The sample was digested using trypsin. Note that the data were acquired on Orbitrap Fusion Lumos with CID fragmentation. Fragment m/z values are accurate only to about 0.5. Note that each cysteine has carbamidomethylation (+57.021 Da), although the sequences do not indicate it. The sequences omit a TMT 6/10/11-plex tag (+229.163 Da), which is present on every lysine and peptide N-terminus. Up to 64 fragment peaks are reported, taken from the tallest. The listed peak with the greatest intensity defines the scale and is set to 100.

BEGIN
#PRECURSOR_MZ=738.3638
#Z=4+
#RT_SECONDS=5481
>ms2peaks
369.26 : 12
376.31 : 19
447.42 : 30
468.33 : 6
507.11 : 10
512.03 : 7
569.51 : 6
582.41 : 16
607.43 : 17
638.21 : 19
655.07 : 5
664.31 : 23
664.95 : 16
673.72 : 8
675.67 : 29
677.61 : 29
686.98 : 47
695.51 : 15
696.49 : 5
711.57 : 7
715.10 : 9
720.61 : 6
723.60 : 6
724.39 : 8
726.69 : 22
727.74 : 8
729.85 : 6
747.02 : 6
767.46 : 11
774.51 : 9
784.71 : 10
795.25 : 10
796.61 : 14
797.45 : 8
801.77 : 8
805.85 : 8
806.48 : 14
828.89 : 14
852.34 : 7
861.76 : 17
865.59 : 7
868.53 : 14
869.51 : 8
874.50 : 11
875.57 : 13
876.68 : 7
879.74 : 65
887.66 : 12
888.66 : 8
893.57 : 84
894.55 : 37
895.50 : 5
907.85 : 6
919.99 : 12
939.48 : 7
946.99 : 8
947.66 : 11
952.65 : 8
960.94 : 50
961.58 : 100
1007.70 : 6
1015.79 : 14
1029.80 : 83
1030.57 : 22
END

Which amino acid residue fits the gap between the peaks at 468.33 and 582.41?
The two peaks differ by 114.08; this matches asparagine (N), residue mass 114.04.

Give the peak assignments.
369.26 = y3 +PPR, 468.33 = y4 +V, 582.41 = y5 +N, 695.51 = y6 +I, 796.61 = y7 +T, 893.57 = y8 +P, 447.42 = y8++, 801.77 = y13++, 569.51 = b7++, 675.67 = b9++ +PD, 805.85 = b11++ +CT, 879.74 = b12++ +F, 960.94 = b13++ +Y, 1029.80 = b14++ +H, 686.98 = b14+++, 875.57 = y8-H2O, 696.49 = y6 isotope, 797.45 = y7 isotope, 876.68 = y8-H2O isotope, 894.55 = y8 isotope

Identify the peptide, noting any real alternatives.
{"FNTQCTRPDCTFYHPTINVPPR": 0.99}

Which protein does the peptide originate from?
Zinc finger CCCH domain-containing protein 14 (ZC3H14, Q6PJT7), residues 703 to 724.

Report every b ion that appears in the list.
b7, b9, b11, b12, b13 and b14.

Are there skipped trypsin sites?
Count: 0.

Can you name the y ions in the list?
y3, y4, y5, y6, y7, y8 and y13.